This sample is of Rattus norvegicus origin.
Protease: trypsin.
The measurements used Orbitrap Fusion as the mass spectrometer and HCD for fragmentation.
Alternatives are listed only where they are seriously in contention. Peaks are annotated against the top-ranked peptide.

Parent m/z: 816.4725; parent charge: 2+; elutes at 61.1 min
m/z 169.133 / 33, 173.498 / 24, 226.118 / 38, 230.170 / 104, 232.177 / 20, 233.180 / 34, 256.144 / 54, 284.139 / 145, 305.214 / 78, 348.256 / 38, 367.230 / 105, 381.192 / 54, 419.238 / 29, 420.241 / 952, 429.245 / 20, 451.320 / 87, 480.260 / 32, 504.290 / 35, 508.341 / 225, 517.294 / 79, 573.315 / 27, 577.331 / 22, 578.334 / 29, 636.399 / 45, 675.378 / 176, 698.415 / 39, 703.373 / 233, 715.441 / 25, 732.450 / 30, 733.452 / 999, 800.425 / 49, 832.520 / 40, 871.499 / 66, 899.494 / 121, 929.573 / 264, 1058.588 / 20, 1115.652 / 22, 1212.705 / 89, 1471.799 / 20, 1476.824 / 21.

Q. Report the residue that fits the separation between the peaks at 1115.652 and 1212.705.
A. It works out to 97.053, which fits proline (P) (residue mass 97.053).

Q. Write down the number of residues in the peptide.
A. It has 9 residues.

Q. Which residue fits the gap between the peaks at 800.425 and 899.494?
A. The residue mass of valine (V) is 99.068, which matches the gap of 99.069.

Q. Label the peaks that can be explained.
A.
y(1) +K[TMTpro]: 451.320
y(2) +G: 508.341
y(3) +Q: 636.399
y(4) +P: 733.452
y(4)++: 367.230
y(5) +V: 832.520
y(6) +P: 929.573
y(7) +W: 1115.652
y(8) +P: 1212.705
b(1) +[TMTpro]-D: 420.241
b(2) +P: 517.294
b(3) +W: 703.373
b(4) +P: 800.425
b(5) +V: 899.494
y(4)-H2O: 715.441
a(3): 675.378
a(5): 871.499
internal-PQ: 226.118
internal-PW-CO: 256.144
internal-PW: 284.139
internal-PWP: 381.192
internal-PWPV: 480.260
tag ion: 305.214

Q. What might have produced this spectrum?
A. [TMTpro]-DPWPVPQGK[TMTpro] - 99%

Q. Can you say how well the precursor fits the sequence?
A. Theory gives m/z 816.4737; the error is then -1.5 ppm.

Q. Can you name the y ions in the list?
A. y1, y2, y3, y4, y5, y6, y7 and y8.

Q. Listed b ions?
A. b1, b2, b3, b4 and b5.

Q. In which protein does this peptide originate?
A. Protein transport protein SEC23 (Sec23a, F7F6X6), residues 250 to 258.